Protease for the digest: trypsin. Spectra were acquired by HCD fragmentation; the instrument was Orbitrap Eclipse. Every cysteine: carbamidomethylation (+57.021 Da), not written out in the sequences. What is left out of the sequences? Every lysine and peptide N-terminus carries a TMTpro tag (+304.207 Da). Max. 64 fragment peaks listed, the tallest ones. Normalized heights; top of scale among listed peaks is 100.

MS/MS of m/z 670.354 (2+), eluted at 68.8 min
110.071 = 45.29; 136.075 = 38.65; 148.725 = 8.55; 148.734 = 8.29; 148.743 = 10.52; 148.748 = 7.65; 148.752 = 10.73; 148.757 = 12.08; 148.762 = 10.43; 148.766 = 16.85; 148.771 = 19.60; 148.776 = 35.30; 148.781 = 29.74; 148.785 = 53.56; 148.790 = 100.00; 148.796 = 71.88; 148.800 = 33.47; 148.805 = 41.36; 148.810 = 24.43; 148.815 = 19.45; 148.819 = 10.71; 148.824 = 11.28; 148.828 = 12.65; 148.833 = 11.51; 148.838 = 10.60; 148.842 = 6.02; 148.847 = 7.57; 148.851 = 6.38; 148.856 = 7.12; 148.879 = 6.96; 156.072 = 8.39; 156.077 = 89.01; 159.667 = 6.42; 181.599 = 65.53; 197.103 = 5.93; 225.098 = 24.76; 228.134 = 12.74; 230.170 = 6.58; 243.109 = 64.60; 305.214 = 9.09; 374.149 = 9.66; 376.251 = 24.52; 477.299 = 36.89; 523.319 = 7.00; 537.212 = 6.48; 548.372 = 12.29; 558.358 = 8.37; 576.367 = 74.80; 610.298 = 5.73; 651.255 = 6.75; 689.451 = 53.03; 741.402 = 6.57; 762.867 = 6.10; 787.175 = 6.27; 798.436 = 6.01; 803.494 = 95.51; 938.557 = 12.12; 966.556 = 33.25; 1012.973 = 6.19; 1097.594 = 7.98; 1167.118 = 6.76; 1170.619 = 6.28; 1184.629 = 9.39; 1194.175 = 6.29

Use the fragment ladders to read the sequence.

At charge 2+, a precursor m/z of 670.354 gives a neutral mass of 1338.693 Da.

y series from the C-terminal end, starting value H2O + H+ (19.018):
y1 156.077: +137.059 = H
y2 243.109: +87.032 = S
y3 374.149: +131.040 = M
y4 537.212: +163.063 = Y
y5 651.255: +114.043 = N
Interval from the last y ion to the full peptide (MH+): 688.45 = a stretch that the mass alone does not identify

b ladder from the N-terminus, baseline proton = 1.007:
b1 376.251: +375.244 = A with the terminal +304.21
b2 477.299: +101.048 = T
b3 576.367: +99.068 = V
b4 689.451: +113.084 = L/I
b5 803.494: +114.043 = N
b6 966.556: +163.062 = Y
b7 1097.594: +131.038 = M
b8 1184.629: +87.035 = S
From the end of the b ladder to the whole peptide (MH+, less water): 137.06 = H

Calculated mass 1338.693 Da; matched peptide ATVLNYMSH. Telling L from I takes more than these masses.

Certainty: secure
Ions assigned:
803.494	b5
156.077	y1
576.367	b3
243.109	y2
689.451	b4
110.071	imm. H
136.075	imm. Y
477.299	b2
966.556	b6
225.098	y2-H2O
376.251	b1
228.134	internal LN
548.372	a3
938.557	a6
374.149	y3
1184.629	b8
305.214	whole tag
558.358	b3-H2O
1097.594	b7
651.255	y5
537.212	y4